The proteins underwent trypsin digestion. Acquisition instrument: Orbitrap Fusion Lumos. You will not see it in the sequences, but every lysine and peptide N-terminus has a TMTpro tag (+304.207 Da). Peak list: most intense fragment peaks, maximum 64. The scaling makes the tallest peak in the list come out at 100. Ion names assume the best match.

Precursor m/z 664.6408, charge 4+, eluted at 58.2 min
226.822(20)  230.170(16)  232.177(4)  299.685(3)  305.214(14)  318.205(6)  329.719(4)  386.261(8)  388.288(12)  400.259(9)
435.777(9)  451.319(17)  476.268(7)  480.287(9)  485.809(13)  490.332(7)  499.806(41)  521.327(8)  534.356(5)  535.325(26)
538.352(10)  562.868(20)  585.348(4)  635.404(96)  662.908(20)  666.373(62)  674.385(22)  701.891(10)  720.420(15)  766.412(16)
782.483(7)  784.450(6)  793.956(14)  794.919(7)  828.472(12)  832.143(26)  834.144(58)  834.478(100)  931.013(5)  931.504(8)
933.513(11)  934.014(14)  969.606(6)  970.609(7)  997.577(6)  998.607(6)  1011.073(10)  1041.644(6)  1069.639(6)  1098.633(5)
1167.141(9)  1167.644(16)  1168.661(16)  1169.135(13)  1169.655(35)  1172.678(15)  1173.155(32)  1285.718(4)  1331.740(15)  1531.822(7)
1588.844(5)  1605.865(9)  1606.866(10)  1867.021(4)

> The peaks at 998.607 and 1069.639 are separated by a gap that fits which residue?
The step is 71.032; alanine (A) has residue mass 71.037 and matches it.

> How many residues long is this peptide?
The peptide is 17 residues long.

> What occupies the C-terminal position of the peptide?
K, lysine.

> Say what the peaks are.
y1 +K = 451.32 | y2 +S = 538.35 | y3 +P = 635.40 | y3++ = 318.21 | y4++ +K = 534.36 | y5++ +G = 562.87 | y7++ +AE = 662.91 | y8++ +D = 720.42 | y9++ +F = 793.96 | b5++ = 400.26 | b6++ +A = 435.78 | b7 +Q = 998.61 | b7++ = 499.81 | b8 +A = 1069.64 | b8++ = 535.33 | b10 +FD = 1331.74 | b10++ = 666.37 | b11++ +A = 701.89 | b12 +E = 1531.82 | b12++ = 766.41 | b13 +G = 1588.84 | b13++ = 794.92 | b14++ +K = 1011.07 | b14+++ = 674.39 | y2-NH3 = 521.33 | b3-NH3++ = 299.69 | b5-NH3 = 782.48 | a7 = 970.61 | a8 = 1041.64 | int(GK) = 490.33 | intact tag = 305.21

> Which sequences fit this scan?
RGPAIAQAFDAEGKPSK [near certain]